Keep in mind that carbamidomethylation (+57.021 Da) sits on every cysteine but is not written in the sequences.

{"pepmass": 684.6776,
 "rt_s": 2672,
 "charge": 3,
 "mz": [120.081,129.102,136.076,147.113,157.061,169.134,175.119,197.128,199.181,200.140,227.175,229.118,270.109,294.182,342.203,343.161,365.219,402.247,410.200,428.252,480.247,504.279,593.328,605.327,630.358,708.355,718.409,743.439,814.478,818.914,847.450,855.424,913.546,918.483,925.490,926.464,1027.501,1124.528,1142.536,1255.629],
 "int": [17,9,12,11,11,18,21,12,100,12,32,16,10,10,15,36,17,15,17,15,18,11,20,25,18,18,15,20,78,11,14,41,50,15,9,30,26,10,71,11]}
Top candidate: SDPVQELHDLAEITTLDR (prob. 90%)
Modifications: none | Formula: C87H142N24O33 | Monoisotopic mass: 2051.0171 Da | Precursor error: -3.0 ppm | Share of listed intensity explained: 13% | Bonds covered: 7 of 17 | Order not fixed by the main ion series: S1-D2, P3-L10, T15-D17
Interpreted peaks: 605.327 y5; 175.119 y1; 718.409 y6; 918.483 y8; 847.450 y7; 818.914 y14-NH3 2+; 504.279 y4; 925.490 y16 2+
Likely interfering peptide: LLDTAFDLDAFK, 2+, precursor 684.86. Ions: 147.113 y1; 227.175 b2; 294.182 y2; 342.203 b3; 365.219 y3; 480.247 y4; 593.328 y5; 708.355 y6; 855.424 y7; 926.464 y8; 1142.536 y10; 1255.629 y11

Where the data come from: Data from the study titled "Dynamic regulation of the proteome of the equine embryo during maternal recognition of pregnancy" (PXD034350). Origin (species): Equus caballus. Sample conditions: material: embryo (conceptus). Cleaved with trypsin. Recorded with HCD fragmentation (instrument: Q Exactive HF).